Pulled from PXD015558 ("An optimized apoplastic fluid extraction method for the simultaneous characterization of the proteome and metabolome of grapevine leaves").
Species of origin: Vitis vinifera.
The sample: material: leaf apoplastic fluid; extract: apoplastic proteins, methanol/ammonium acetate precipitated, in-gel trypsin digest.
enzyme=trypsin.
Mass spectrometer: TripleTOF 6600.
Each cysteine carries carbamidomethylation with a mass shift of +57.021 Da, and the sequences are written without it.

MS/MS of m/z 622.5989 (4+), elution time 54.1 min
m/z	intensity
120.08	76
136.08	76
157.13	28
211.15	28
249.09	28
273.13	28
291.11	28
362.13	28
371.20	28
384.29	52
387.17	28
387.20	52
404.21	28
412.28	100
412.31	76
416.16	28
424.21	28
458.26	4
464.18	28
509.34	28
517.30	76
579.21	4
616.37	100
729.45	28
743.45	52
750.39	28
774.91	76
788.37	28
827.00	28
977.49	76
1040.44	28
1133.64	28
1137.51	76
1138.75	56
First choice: KGIIPYANLYHYDLPLVLQEK 90%
Modifications: none; Formula: C119H183N27O31; Calculated monoisotopic mass: 2486.3573 Da; Precursor mass error: +3.7 ppm; Explained intensity: 51%; Cleavages seen: 9 of 20; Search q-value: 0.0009; Order not shown by the fragments: K1-I4, Y6-A7, N8-Y10, H11-D13, L14-P15, Q19-K21
Ions assigned: 412.28 is b4+, 616.37 is y5+, 136.08 is immonium Y, 517.30 is y4+, 774.91 is b13++, 387.20 is y3-NH3+, 743.45 is b7+, 211.15 is int IP, 371.20 is int LQE, 404.21 is y3+, 416.16 is int HYD, 509.34 is b5+, 729.45 is y6+, 750.39 is y12-H2O++, 1133.64 is b10+